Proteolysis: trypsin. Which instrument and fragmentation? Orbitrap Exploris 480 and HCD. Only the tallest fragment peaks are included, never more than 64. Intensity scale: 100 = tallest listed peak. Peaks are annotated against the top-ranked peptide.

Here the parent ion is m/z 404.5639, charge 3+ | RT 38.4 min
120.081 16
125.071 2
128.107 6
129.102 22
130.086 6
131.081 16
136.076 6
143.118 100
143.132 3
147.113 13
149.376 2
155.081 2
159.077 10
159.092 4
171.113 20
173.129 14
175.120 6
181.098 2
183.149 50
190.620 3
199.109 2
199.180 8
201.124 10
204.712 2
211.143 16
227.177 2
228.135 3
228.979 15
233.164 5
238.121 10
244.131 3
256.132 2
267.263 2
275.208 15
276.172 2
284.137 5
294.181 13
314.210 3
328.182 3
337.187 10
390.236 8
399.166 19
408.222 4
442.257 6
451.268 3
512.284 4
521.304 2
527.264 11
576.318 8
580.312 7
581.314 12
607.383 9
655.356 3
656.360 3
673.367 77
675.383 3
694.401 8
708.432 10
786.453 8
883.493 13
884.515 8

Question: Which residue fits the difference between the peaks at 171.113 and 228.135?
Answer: Difference 57.022, in line with glycine (G) (residue mass 57.021).

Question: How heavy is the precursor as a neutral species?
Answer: 1210.670 Da, calculated as (m/z − 1.00728) × 3.

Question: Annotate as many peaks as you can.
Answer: y1+ 147.113, y2+ 275.208, y3+ 390.236, y4+ 576.318, y5+ 673.367, y5++ 337.187, y6+ 786.453, y7++ 442.257, b2+ 171.113, b3+ 228.135, y1-H2O+ 129.102, y1-NH3+ 130.086, y5-H2O+ 655.356, y5-H2O++ 328.182, y9-H2O++ 512.284, b5-H2O+ 408.222, b6-H2O+ 521.304, a2+ 143.118, int GT-CO 131.081, int GT 159.077, int TP-H2O 181.098, int PL-CO 183.149, int TP 199.109, int PL 211.143, int DK 244.131, int PWD 399.166, int PWDK 527.264, imm(W) 159.092

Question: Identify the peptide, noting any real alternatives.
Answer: GLGTPLPWDKK
Reliability: almost certain